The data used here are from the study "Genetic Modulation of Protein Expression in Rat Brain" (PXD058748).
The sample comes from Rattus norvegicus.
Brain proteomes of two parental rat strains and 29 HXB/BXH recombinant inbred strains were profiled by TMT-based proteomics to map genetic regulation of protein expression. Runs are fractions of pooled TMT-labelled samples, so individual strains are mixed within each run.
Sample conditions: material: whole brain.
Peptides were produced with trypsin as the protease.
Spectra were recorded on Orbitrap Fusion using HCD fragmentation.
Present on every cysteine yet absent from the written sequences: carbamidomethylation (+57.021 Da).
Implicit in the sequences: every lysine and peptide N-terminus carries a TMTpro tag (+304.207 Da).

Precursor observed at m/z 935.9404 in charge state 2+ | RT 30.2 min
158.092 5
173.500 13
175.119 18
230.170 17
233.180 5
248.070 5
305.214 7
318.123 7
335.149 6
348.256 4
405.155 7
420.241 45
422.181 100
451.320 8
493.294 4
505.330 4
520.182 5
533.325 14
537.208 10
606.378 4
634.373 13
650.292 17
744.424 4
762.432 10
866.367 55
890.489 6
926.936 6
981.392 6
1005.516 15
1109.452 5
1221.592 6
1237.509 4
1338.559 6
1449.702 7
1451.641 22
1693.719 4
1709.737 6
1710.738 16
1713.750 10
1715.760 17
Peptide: DLTQQDSELDSCR [99%]
Molecular formula: C68[13C]7H124N20[15N]2O31S
Error: -2.0 ppm
Intensity explained: 80%
Source protein: Centrosomal protein 170B (Cep170b, D4A1G8)
Neutral mass: 1869.866 Da
Stretches of unproven order: S7-E8
Fragment assignments: 175.119 -> y1 | 335.149 -> y2 | 422.181 -> y3 | 537.208 -> y4 | 650.292 -> y5 | 866.367 -> y7 | 981.392 -> y8 | 1109.452 -> y9 | 1237.509 -> y10 | 1338.559 -> y11 | 1451.641 -> y12 | 420.241 -> b1 | 533.325 -> b2 | 634.373 -> b3 | 762.432 -> b4 | 890.489 -> b5 | 1005.516 -> b6 | 1221.592 -> b8 | 1449.702 -> b10 | 158.092 -> y1-NH3 | 318.123 -> y2-NH3 | 405.155 -> y3-NH3 | 520.182 -> y4-NH3 | 744.424 -> b4-H2O | 505.330 -> a2 | 606.378 -> a3 | 926.936 -> parent-H2O++ | 248.070 -> internal SC | 305.214 -> intact tag